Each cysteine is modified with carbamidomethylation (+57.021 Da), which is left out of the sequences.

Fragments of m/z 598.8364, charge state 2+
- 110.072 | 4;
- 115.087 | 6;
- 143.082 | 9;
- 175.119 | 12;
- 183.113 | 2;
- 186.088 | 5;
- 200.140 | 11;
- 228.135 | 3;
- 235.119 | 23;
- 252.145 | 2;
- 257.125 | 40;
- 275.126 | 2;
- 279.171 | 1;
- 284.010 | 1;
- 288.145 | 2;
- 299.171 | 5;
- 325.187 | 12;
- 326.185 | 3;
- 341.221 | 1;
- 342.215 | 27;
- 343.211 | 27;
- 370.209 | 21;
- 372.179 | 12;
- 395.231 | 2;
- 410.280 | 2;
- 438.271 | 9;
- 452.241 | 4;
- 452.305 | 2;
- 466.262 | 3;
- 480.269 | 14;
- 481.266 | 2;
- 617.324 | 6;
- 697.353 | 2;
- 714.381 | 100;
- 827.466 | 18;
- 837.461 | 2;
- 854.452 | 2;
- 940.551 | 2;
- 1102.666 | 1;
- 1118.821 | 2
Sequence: AANILPHHPAR
Assignment confidence: 99%
Modified residues: none
Calculated mass: 1195.6574 Da
Intensity explained: 90%
From protein: Acid-sensing ion channel 1 (ASIC1, P78348)
Location: 510-520
Taxon: Homo sapiens
Stretches of unproven order: P9-A10
Fragment ions:
110.072 imm H
115.087 a2
143.082 b2
175.119 y1
186.088 int(AN)
200.140 int(NI-CO)
228.135 int(NI)
235.119 int(PH)
257.125 b3
275.126 int(HH)
299.171 int(ANI)
326.185 y3-NH3
341.221 int(NIL)
342.215 a4
343.211 y3
370.209 b4
372.179 int(PHH)
438.271 int(NILP)
480.269 y4
617.324 y5
697.353 y6-NH3
714.381 y6
827.466 y7
940.551 y8

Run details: Origin (species): Homo sapiens. Fragmentation method: HCD.